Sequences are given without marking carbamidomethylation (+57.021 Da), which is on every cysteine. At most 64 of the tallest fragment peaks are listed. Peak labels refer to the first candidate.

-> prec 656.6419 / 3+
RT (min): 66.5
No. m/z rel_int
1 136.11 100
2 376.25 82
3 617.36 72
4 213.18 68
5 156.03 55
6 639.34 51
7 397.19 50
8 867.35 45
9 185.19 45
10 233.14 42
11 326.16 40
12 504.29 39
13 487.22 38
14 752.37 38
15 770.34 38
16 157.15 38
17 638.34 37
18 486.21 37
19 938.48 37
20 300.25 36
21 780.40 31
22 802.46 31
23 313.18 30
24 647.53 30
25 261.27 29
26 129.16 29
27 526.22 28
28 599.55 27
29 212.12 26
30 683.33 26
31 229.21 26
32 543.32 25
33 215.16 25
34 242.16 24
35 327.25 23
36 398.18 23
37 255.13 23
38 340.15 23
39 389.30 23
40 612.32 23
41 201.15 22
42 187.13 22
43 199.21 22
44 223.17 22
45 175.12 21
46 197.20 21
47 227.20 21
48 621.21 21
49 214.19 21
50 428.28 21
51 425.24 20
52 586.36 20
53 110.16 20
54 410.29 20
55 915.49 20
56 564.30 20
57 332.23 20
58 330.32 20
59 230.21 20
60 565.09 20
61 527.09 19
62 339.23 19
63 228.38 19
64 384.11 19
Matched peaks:
Imm-H 110.16
Imm-Y 136.11
y1 156.03
b2 185.19
y2 213.18
b3 300.25
y3 376.25
b4 397.19
y4-H2O 486.21
y4 504.29
b6 612.32
y5 617.36
b7 683.33
b8-H2O 752.37
b8 770.34
y6 780.40
y7 867.35
y8 938.48
Possible peptides: {"LADPNTASPYASYLQYGH": 0.99}
Modifications: none
Mass error: -1.1 ppm
Intensity explained: 42%
Precursor neutral mass: 1966.904 Da
Termini: one end was not made by the enzyme
Residues the ladder does not order: L1-A2, N5-T6, P9-Y10

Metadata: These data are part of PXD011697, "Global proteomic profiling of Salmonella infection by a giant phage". Sample details: organism: Salmonella enterica serovar Typhimurium; material: cells; medium: M9CA medium with glucose. The proteins were cleaved with trypsin. Spectra were acquired on Orbitrap Fusion Lumos. The fragment scans are low resolution (about ±0.5 m/z).